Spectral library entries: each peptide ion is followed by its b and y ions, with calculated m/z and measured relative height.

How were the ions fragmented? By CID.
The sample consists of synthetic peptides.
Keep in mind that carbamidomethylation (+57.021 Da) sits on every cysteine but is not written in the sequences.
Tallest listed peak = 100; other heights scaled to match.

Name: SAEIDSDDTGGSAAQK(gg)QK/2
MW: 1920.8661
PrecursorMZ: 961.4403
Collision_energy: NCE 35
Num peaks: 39
275.171 2 y2
288.119 9 b3
401.203 13 b4
516.230 17 b5
517.309 50 y3
545.286 2 y10^2
602.799 2 y11^2
603.262 12 b6
645.368 36 y4
660.313 3 y12^2
703.829 21 y13^2
716.405 78 y5
718.289 16 b7
761.342 30 y14^2
787.442 64 y6
817.884 69 y15^2
824.358 9 b16^2
833.316 28 b8
874.474 40 y7
882.406 52 y16^2
888.388 12 b17^2
917.924 8 y17^2
931.496 58 y8
934.364 36 b9
988.517 96 y9
991.385 11 b10
1048.406 10 b11
1089.565 100 y10
1135.439 10 b12
1204.592 60 y11
1206.476 14 b13
1277.513 19 b14
1319.619 28 y12
1405.571 16 b15
1406.651 82 y13
1521.678 52 y14
1634.762 5 y15
1647.709 20 b16
1775.768 8 b17

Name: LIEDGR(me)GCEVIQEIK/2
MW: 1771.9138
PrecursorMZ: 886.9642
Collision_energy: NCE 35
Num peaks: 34
260.197 5 y2
356.218 1 b3
389.239 5 y3
458.221 1 b8^2
471.245 2 b4
517.298 9 y4
522.743 5 b9^2
572.277 11 b10^2
623.335 2 y10^2
628.819 6 b11^2
630.382 15 y5
651.845 100 y11^2
692.848 17 b12^2
698.383 7 b6
709.359 18 y12^2
729.451 8 y6
755.405 5 b7
757.369 34 b13^2
773.880 10 y13^2
813.911 4 b14^2
830.422 3 y14^2
858.493 7 y7
915.435 5 b8
1018.524 3 y8
1044.478 26 b9
1075.545 13 y9
1143.546 50 b10
1256.630 72 b11
1302.683 3 y11
1384.689 26 b12
1417.710 1 y12
1513.732 57 b13
1546.753 2 y13
1626.816 19 b14

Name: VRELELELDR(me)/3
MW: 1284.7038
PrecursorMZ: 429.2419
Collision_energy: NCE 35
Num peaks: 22
189.135 9 y1
209.126 5 y3^2
249.655 1 b4^2
256.177 4 b2
273.648 9 y4^2
304.162 30 y2
314.177 26 b5^2
330.190 64 y5^2
370.719 65 b6^2
385.219 9 b3
394.711 2 y6^2
417.246 100 y3
435.240 31 b7^2
491.782 29 b8^2
498.303 10 b4
515.774 6 y8^2
546.288 52 y4
549.295 3 b9^2
627.346 51 b5
659.372 14 y5
740.430 19 b6
869.473 6 b7

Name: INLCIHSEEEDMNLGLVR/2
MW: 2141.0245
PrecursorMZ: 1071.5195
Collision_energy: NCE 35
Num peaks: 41
341.218 5 b3
387.271 7 y3
444.293 14 y4
501.249 9 b4
523.769 7 y9^2
557.377 11 y5
613.280 2 b10^2
614.333 11 b5
670.793 2 b11^2
671.420 18 y6
696.327 5 y12^2
751.392 77 b6
764.857 25 y13^2
793.335 5 b13^2
802.460 73 y7
821.399 9 y14^2
838.424 18 b7
849.877 9 b14^2
878.387 5 b15^2
901.414 32 y15^2
917.487 25 y8
934.930 7 b16^2
957.956 30 y16^2
967.467 23 b8
984.464 9 b17^2
1014.977 18 y17^2
1046.530 30 y9
1096.509 14 b9
1175.573 36 y10
1225.552 11 b10
1304.615 41 y11
1340.579 34 b11
1391.647 100 y12
1471.619 7 b12
1528.706 98 y13
1585.662 9 b13
1641.790 16 y14
1698.746 9 b14
1801.821 2 y15
1868.852 2 b16
1967.920 11 b17

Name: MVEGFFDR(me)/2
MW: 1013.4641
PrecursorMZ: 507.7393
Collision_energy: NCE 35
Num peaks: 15
189.135 2 y1
231.116 29 b2
304.162 3 y2
360.159 12 b3
392.685 4 y6^2
417.180 3 b4
442.219 3 y7^2
451.230 17 y3
564.249 8 b5
598.298 8 y4
655.320 34 y5
711.317 2 b6
784.362 100 y6
826.344 1 b7
883.431 7 y7

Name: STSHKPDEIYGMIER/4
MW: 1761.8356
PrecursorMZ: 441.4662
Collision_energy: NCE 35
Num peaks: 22
175.119 2 y1
189.087 2 b2
209.126 9 y3^2
274.647 5 y4^2
303.157 4 y5^2
304.162 28 y2
377.180 3 b7^2
384.689 2 y6^2
405.860 4 b11^3
413.178 2 b4
417.246 45 y3
449.540 2 b12^3
487.234 2 b13^3
498.243 12 b9^2
525.593 1 y13^3
548.286 3 y4
579.775 13 b10^2
605.308 5 y5
608.286 100 b11^2
673.806 66 b12^2
675.840 2 y11^2
730.348 2 b13^2

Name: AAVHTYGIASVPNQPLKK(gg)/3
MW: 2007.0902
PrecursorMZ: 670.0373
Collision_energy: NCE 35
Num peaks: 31
261.156 5 y1
389.251 6 y2
407.216 2 b8^2
442.735 3 b9^2
469.775 100 y7^2
480.257 1 b5
486.251 7 b10^2
502.335 1 y3
519.309 7 y8^2
535.785 2 b11^2
562.825 2 y9^2
584.311 3 b12^2
598.343 3 y10^2
599.388 33 y4
641.333 2 b13^2
643.320 3 b6
654.885 2 y11^2
700.341 2 b7
705.362 8 b14^2
727.446 3 y5
764.928 2 y13^2
810.431 4 b16^2
813.425 8 b8
815.452 3 y14^2
841.489 6 y6
874.478 4 b17^2
883.981 3 y15^2
884.462 10 b9
938.542 74 y7
971.495 10 b10
1070.563 17 b11

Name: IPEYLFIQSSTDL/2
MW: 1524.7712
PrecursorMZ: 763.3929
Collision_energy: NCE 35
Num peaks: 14
340.187 5 b3
435.209 10 y4
503.250 8 b4
522.241 25 y5
616.334 51 b5
650.299 100 y6
876.487 91 b7
910.452 27 y8
1004.545 70 b8
1023.536 4 y9
1091.577 19 b9
1178.609 8 b10
1279.657 6 b11
1394.684 19 b12

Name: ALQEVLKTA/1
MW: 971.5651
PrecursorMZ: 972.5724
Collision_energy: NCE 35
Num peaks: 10
319.198 2 y3
432.282 4 y4
442.230 17 b4
531.350 4 y5
541.298 43 b5
654.382 55 b6
660.393 2 y6
782.477 13 b7
788.451 2 y7
883.525 100 b8

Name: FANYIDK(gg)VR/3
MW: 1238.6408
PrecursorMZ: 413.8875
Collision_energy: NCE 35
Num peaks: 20
137.597 1 y2^2
175.119 29 y1
219.113 22 b2
258.666 31 y3^2
274.187 55 y2
316.180 45 y4^2
333.156 9 b3
372.722 19 y5^2
454.253 25 y6^2
483.738 13 b7^2
496.219 69 b4
511.275 100 y7^2
516.325 35 y3
533.272 6 b8^2
546.793 68 y8^2
609.303 14 b5
631.352 100 y4
724.330 9 b6
744.436 16 y5
907.500 1 y6

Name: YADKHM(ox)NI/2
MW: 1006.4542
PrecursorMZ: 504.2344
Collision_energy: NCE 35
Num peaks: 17
235.108 44 b2
246.145 16 y2
308.148 2 b5^2
329.671 10 y5^2
350.135 32 b3
381.666 14 b6^2
387.184 48 y6^2
393.180 32 y3
422.703 52 y7^2
438.687 100 b7^2
478.230 14 b4
530.239 29 y4
615.289 13 b5
658.334 27 y5
762.324 32 b6
773.361 75 y6
844.398 14 y7

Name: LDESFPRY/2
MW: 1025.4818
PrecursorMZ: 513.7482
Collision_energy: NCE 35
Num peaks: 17
182.081 7 y1
229.118 35 b2
291.655 1 y4^2
338.182 8 y2
358.161 18 b3
399.693 10 y6^2
423.211 9 b7^2
435.235 100 y3
445.193 19 b4
457.206 2 y7^2
582.303 47 y4
592.261 23 b5
669.336 50 y5
689.314 2 b6
798.378 58 y6
845.415 9 b7
913.405 12 y7